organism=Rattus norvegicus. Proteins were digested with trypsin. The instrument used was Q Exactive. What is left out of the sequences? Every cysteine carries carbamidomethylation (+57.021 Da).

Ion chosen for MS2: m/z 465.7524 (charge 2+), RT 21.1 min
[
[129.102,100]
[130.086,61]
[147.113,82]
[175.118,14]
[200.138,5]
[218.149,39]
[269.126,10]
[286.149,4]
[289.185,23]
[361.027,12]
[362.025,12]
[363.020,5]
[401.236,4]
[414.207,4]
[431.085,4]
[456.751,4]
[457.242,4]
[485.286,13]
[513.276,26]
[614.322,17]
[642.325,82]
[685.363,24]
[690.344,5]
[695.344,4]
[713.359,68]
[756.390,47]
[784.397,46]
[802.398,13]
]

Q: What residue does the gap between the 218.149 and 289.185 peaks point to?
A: The gap is 71.036, which matches alanine (A), residue mass 71.037.

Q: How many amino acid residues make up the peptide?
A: Peptide length = 9 residues.

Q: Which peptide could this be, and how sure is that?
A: ERGAVEAAK
Match probability: 0.99

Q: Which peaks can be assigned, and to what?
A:
| m/z | ion |
|---|---|
| 129.102 | y1-H2O |
| 130.086 | y1-NH3 |
| 147.113 | y1 |
| 200.138 | y2-H2O |
| 218.149 | y2 |
| 269.126 | b2-NH3 |
| 286.149 | b2 |
| 289.185 | y3 |
| 401.236 | y8++ |
| 414.207 | b4 |
| 456.751 | prec-H2O++ |
| 457.242 | prec-NH3++ |
| 485.286 | a5 |
| 513.276 | b5 |
| 614.322 | a6 |
| 642.325 | b6 |
| 685.363 | a7 |
| 695.344 | b7-H2O |
| 713.359 | b7 |
| 784.397 | b8 |